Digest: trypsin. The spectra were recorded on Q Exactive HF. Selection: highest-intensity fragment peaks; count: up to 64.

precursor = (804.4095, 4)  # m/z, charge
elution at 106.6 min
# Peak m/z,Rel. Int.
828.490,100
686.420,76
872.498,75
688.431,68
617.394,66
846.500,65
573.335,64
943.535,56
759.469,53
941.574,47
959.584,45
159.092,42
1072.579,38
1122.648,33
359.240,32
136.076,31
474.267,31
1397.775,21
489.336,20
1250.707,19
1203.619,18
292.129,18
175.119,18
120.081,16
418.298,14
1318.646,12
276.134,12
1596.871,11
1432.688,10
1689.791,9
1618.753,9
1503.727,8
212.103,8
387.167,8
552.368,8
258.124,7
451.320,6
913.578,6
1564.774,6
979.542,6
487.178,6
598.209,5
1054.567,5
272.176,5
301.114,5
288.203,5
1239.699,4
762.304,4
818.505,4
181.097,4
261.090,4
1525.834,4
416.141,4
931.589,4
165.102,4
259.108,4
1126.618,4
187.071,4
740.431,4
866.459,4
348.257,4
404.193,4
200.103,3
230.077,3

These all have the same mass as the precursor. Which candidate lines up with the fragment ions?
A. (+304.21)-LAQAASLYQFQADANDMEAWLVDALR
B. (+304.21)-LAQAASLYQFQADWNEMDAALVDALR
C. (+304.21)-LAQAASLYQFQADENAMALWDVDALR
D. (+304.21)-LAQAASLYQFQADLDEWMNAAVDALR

A = (+304.21)-LAQAASLYQFQADANDMEAWLVDALR.

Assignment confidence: very strong
Peak identities: 828.490 = b6-H2O, 686.420 = y6, 872.498 = y7, 688.431 = b4, 617.394 = b3, 846.500 = b6, 573.335 = y5, 943.535 = y8, 759.469 = b5, 941.574 = b7-H2O, 959.584 = b7, 159.092 = W immonium, 1072.579 = y9, 1122.648 = b8, 359.240 = y3, 136.076 = Y immonium, 474.267 = y4, 1397.775 = b10, 489.336 = b2, 1250.707 = b9, 1203.619 = y10, 292.129 = internal YQ, 175.119 = y1, 120.081 = F immonium, 418.298 = b1, 1318.646 = y11, 276.134 = internal QF, 1596.871 = b12, 1432.688 = y12, 1689.791 = y15, 1618.753 = y14, 1503.727 = y13, 387.167 = internal EAW, 258.124 = internal AW, 1054.567 = y9-H2O, 301.114 = internal DAN, 288.203 = y2, 818.505 = a6, 261.090 = internal ME, 1525.834 = b11, 416.141 = internal DAND, 931.589 = a7, 187.071 = internal AD, 404.193 = internal QFQ, 200.103 = internal AQ, 230.077 = internal ND